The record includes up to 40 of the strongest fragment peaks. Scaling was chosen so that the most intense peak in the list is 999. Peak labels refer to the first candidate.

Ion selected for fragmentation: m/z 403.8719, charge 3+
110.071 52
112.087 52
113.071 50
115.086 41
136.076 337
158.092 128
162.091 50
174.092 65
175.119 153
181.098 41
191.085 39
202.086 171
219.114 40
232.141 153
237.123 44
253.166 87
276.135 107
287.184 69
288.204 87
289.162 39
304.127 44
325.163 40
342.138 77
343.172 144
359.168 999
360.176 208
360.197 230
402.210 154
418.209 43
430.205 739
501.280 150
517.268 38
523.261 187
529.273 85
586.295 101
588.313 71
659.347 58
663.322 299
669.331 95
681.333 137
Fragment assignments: 175.119 y1 +R, 232.141 y2 +G, 360.197 y3 +Q, 523.261 y4 +Y, 681.333 y6 +GT, 359.168 b3 +RSD, 430.205 b4 +A, 529.273 b5 +V, 586.295 b6 +G, 158.092 y1-NH3, 343.172 y3-NH3, 663.322 y6-H2O, 342.138 b3-NH3, 669.331 b7-H2O, 402.210 a4, 501.280 a5, 112.087 imm(R-NH3), 136.076 imm(Y)
First choice: RSDAVGTYQGR, near certain, 99%
Mods: none
Formula: C49H80N18O18
Calculated monoisotopic mass: 1208.5898 Da
Error: +3.4 ppm
Share of listed intensity explained: 74%
Backbone bonds with an ion: 8 of 10
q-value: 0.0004
Precursor neutral mass: 1208.594 Da
Order not fixed by the main ion series: R1-D3

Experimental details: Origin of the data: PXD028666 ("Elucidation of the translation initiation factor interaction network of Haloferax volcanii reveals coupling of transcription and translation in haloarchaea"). Derived from Haloferax volcanii. The protease used was trypsin. The instrument in this experiment was LTQ Orbitrap Velos; ions were fragmented by HCD.